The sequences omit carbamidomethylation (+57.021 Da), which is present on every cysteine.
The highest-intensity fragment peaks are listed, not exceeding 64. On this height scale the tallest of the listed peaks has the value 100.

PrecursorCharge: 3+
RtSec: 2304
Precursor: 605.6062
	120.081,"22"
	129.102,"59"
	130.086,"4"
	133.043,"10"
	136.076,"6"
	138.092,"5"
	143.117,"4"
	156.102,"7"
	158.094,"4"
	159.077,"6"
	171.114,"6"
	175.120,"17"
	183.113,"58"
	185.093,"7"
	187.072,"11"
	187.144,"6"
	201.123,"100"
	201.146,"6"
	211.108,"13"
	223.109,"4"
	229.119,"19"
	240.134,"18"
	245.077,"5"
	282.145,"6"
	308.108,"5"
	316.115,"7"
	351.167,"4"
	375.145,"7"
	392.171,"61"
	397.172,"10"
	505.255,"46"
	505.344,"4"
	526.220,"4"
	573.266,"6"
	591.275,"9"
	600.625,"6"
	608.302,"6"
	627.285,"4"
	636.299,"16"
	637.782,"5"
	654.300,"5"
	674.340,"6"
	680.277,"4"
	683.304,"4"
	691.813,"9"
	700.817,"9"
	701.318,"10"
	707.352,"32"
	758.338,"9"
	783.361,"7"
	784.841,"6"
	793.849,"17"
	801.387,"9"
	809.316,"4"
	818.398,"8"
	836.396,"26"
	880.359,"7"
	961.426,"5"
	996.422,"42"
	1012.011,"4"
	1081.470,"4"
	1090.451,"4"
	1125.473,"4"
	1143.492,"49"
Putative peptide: EVADEKFCETTIGCR
ID confidence: firm, 99%
Alternative assignments: none in contention
Precursor mass error: -0.4 ppm | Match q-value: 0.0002 | Neutral mass: 1813.797 Da | Residues the ladder does not order: E1-V2, G13-C14
Explained peaks: 201.123 -> a2 | 392.171 -> y3 | 1143.492 -> y9 | 505.255 -> y4 | 996.422 -> y8 | 707.352 -> y6 | 836.396 -> y7 | 120.081 -> imm F | 229.119 -> b2 | 793.849 -> y13²⁺ | 175.120 -> y1 | 636.299 -> y10²⁺ | 211.108 -> b2-H2O | 187.072 -> int AD | 701.318 -> y11²⁺+i | 133.043 -> imm C(cam) | 397.172 -> b4-H2O | 700.817 -> y11²⁺ | 691.813 -> y11-H2O²⁺ | 801.387 -> b7-H2O | 758.338 -> y12²⁺ | 375.145 -> y3-NH3 | 316.115 -> int ADE | 784.841 -> y13-H2O²⁺ | 159.077 -> int AD-CO | 282.145 -> b3-H2O | 171.114 -> int VA | 245.077 -> int DE | 308.108 -> int FC | 961.426 -> b8-H2O | 654.300 -> b6-H2O | 143.117 -> int VA-CO | 627.285 -> y10-H2O²⁺ | 1125.473 -> y9-H2O | 1090.451 -> b9-H2O | 526.220 -> b5-H2O | 158.094 -> y1-NH3

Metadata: The digestion used trypsin. Source instrument: Q Exactive HF.